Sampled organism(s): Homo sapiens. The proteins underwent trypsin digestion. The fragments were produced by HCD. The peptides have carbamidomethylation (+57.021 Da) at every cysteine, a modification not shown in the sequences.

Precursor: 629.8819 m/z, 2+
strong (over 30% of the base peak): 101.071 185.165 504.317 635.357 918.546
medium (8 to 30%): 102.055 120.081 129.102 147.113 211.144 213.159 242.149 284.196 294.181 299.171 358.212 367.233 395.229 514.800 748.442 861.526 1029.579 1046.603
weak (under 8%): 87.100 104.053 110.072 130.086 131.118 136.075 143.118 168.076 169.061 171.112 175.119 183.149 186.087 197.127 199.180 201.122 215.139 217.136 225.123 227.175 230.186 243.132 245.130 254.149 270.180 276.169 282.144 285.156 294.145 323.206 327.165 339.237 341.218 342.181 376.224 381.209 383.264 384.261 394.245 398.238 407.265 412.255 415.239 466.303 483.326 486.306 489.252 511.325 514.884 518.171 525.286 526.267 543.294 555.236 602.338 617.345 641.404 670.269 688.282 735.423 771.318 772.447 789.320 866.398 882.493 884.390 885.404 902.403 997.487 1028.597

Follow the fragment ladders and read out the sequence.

The precursor ion (m/z 629.8819, charge 2+) has a neutral mass of 1257.749 Da.

y series, read from the C-terminus, starting from water plus a proton (19.018):
y1 147.113: +128.095 = K
y2 294.181: +147.068 = F
y3 407.265: +113.084 = L/I
y4 504.317: +97.052 = P
y5 635.357: +131.040 = M
y6 748.442: +113.085 = L/I
y7 861.526: +113.084 = L/I
y8 918.546: +57.020 = G
y9 1046.603: +128.057 = Q
End of the y ladder to MH+: 212.15 = a gap that fits L/I + V (order open)

The b ions, taken from the N-terminus, build up from a proton (1.007):
b2 213.159: +212.152 = a gap that fits L/I + V (order open)
b3 341.218: +128.059 = Q
b4 398.238: +57.020 = G
b5 511.325: +113.087 = L/I

These steps get as far as [gap 212.152]QGLLMPLFK, leaving the gaps open. I and L are not distinguished.

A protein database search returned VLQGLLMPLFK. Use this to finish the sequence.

Gap 212.152 -> VL (212.152)
Peptide mass: 1257.752 Da (calculated).

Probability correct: 0.99
Assignments: y4 = 504.32, a2 = 185.17, Imm-Q = 101.07, y8 = 918.55, y5 = 635.36, b2 = 213.16, y6 = 748.44, y2 = 294.18, int. LQG = 299.17, y9-NH3 = 1029.58, y9 = 1046.60, int. LQ = 242.15, y1 = 147.11, Imm-F = 120.08, int. PL = 211.14, y7 = 861.53, int. PLF = 358.21, int. GLL = 284.20, y1-H2O = 129.10, int. QG = 186.09, b4 = 398.24, int. GL-CO = 143.12, y1-NH3 = 130.09, b3 = 341.22, int. GL = 171.11, int. LQGL = 412.26, int. PL-CO = 183.15, y3 = 407.27, int. LMP = 342.18, y2-H2O = 276.17, Imm-M = 104.05, int. LL-CO = 199.18, y4-H2O = 486.31, b5 = 511.33, a5 = 483.33, int. GLLM = 415.24, int. MPLF = 489.25, int. LL = 227.18, b4-NH3 = 381.21, int. LM = 245.13, int. LM-CO = 217.14, b3-H2O = 323.21